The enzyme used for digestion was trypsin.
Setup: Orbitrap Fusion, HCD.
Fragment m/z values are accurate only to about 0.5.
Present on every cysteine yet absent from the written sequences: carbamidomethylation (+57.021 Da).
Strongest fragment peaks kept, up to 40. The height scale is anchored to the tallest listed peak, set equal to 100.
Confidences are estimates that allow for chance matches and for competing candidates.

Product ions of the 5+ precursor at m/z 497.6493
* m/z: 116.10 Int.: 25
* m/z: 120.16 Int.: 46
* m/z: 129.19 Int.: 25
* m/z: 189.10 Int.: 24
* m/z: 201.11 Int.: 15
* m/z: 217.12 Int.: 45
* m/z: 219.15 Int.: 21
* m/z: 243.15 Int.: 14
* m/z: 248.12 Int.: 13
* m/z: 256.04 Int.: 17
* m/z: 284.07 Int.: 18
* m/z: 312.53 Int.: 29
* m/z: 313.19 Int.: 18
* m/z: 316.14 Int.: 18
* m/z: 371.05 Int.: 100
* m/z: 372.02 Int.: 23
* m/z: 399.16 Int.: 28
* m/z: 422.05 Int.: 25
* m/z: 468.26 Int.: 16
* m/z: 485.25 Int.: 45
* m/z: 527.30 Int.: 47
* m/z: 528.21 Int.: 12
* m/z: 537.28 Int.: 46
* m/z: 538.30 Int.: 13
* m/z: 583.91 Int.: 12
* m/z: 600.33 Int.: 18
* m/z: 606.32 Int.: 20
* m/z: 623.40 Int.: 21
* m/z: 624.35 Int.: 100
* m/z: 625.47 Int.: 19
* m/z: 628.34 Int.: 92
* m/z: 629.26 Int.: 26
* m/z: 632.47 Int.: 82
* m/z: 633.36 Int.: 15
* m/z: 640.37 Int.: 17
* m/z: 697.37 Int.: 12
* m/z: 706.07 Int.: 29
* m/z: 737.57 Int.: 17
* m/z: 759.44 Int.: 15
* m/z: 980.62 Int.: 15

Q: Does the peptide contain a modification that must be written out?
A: No, none to report.

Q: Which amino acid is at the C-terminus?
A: The residue is lysine (K).

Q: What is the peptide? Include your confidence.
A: RVDPCMSEVFPWDKIPAAHTK
Confidence: secure

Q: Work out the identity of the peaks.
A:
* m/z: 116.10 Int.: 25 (?)
* m/z: 120.16 Int.: 46 (imm(F))
* m/z: 129.19 Int.: 25 (?)
* m/z: 189.10 Int.: 24 (?)
* m/z: 201.11 Int.: 15 (?)
* m/z: 217.12 Int.: 45 (?)
* m/z: 219.15 Int.: 21 (?)
* m/z: 243.15 Int.: 14 (?)
* m/z: 248.12 Int.: 13 (y2+)
* m/z: 256.04 Int.: 17 (b2+)
* m/z: 284.07 Int.: 18 (?)
* m/z: 312.53 Int.: 29 (?)
* m/z: 313.19 Int.: 18 (?)
* m/z: 316.14 Int.: 18 (?)
* m/z: 371.05 Int.: 100 (b3+)
* m/z: 372.02 Int.: 23 (b3+ M+1)
* m/z: 399.16 Int.: 28 (?)
* m/z: 422.05 Int.: 25 (y11+++)
* m/z: 468.26 Int.: 16 (b4+)
* m/z: 485.25 Int.: 45 (?)
* m/z: 527.30 Int.: 47 (y5+)
* m/z: 528.21 Int.: 12 (y5+ M+1)
* m/z: 537.28 Int.: 46 (?)
* m/z: 538.30 Int.: 13 (?)
* m/z: 583.91 Int.: 12 (y10++)
* m/z: 600.33 Int.: 18 (a5+)
* m/z: 606.32 Int.: 20 (y6-H2O+)
* m/z: 623.40 Int.: 21 (y11-H2O++)
* m/z: 624.35 Int.: 100 (y6+)
* m/z: 625.47 Int.: 19 (y6+ M+1)
* m/z: 628.34 Int.: 92 (b5+)
* m/z: 629.26 Int.: 26 (b5+ M+1)
* m/z: 632.47 Int.: 82 (y11++)
* m/z: 633.36 Int.: 15 (?)
* m/z: 640.37 Int.: 17 (?)
* m/z: 697.37 Int.: 12 (?)
* m/z: 706.07 Int.: 29 (y12++)
* m/z: 737.57 Int.: 17 (y7+)
* m/z: 759.44 Int.: 15 (b6+)
* m/z: 980.62 Int.: 15 (y9+)

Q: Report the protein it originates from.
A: Alcohol dehydrogenase (adhA, Q49134), residues 375 to 395.

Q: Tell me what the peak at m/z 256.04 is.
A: The identity of the m/z 256.04 peak is b2+: the first 2 residues (RV), charge 1+.